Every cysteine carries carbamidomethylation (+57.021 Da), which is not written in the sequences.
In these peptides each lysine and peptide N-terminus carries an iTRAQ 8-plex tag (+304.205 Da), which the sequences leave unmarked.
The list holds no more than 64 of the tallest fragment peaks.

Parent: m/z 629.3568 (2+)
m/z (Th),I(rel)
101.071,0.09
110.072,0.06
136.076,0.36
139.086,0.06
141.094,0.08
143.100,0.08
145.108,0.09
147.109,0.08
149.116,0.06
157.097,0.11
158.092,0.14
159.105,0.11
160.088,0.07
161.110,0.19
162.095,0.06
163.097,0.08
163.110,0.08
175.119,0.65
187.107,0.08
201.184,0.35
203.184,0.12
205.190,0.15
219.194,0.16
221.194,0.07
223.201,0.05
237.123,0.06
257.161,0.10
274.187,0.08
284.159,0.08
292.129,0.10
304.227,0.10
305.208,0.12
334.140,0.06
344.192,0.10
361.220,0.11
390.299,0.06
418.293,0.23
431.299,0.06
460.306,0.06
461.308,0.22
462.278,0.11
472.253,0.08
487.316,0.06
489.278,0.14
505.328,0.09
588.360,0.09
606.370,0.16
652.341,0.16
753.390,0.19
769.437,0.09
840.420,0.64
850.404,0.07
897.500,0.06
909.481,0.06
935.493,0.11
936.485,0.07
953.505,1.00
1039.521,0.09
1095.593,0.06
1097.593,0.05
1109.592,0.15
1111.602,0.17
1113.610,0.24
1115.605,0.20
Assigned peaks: 101.071 is immonium Q | 136.076 is immonium Y | 158.092 is y1-NH3 | 175.119 is y1 | 257.161 is y2-NH3 | 274.187 is y2 | 344.192 is y3-NH3 | 361.220 is y3 | 390.299 is a1 | 418.293 is b1 | 472.253 is y4-NH3 | 487.316 is b2-H2O | 489.278 is y4 | 505.328 is b2 | 588.360 is b3-H2O | 606.370 is b3 | 652.341 is y5 | 753.390 is y6 | 769.437 is b4 | 840.420 is y7 | 897.500 is b5
Interpretation: LSTYQSVR
Conf.: almost certain
Calculated mass: 1256.7032 Da | Mass error: -3.3 ppm | Share of listed intensity explained: 40% | Bond coverage: 7 of 7 | Order taken from the database: none

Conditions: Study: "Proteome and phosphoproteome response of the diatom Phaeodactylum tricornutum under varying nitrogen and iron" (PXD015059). Organism(s): Phaeodactylum tricornutum. Conditions of this sample: material: cells. Cleavage enzyme: trypsin. MS instrument: LTQ Orbitrap Velos.